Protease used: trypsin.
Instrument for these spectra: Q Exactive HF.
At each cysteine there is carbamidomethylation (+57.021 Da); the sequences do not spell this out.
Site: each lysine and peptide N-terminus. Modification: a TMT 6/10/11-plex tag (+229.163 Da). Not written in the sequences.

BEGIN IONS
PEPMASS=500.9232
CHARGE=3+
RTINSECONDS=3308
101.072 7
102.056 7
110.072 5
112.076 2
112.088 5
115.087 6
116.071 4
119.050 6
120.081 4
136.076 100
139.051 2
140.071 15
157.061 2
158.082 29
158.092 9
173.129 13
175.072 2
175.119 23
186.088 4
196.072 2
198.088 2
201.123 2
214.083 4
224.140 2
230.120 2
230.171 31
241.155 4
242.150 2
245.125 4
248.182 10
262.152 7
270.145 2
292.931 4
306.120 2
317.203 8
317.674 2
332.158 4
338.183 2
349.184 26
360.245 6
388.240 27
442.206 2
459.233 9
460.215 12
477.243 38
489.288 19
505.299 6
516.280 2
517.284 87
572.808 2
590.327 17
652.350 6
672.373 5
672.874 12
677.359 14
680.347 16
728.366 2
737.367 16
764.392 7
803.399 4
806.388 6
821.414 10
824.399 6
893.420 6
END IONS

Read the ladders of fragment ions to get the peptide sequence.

Precursor (3+) at m/z 500.9232: neutral mass 1499.748 Da.

The y ions, taken from the C-terminus, build up from water plus a proton (19.018):
y1 175.119: +156.101 = R
y2 262.152: +87.033 = S
y3 349.184: +87.032 = S
y4 477.243: +128.059 = Q
y5 590.327: +113.084 = L/I
y6 677.359: +87.032 = S
y7 764.392: +87.033 = S
y8 821.414: +57.022 = G
Between the last y ion and the whole peptide (MH+): 679.34 = a gap of unknown composition

The b ladder begins at 1.007 (a proton) and is read from the N-terminus:
b1 317.203: +316.196 = S with the terminal +229.16
b2 388.240: +71.037 = A
b3 517.284: +129.044 = E
b4 680.347: +163.063 = Y
b5 737.367: +57.020 = G
b6 824.399: +87.032 = S

Spectrum assigned to SAEYGSSLQSSR (calc. 1499.742 Da). Telling L from I takes more than these masses.

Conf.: 99%
Assigned peaks: 101.07 immonium Q, 102.06 immonium E, 112.09 immonium R-17, 136.08 immonium Y, 157.06 internal-SS-18, 158.09 y1-17, 173.13 internal-SL-28, 175.07 internal-SS, 175.12 y1, 201.12 internal-SL, 230.12 y4-18^2+, 230.17 cleaved tag, 242.15 internal-LQ, 245.13 y2-17, 262.15 y2, 317.20 b1, 332.16 y3-17, 349.18 y3, 360.25 a2, 388.24 b2, 459.23 y4-18, 460.22 y4-17, 477.24 y4, 489.29 a3, 517.28 b3, 590.33 y5, 652.35 a4, 677.36 y6, 680.35 b4, 737.37 b5, 764.39 y7, 803.40 y8-18, 806.39 b6-18, 821.41 y8, 824.40 b6, 893.42 b7-18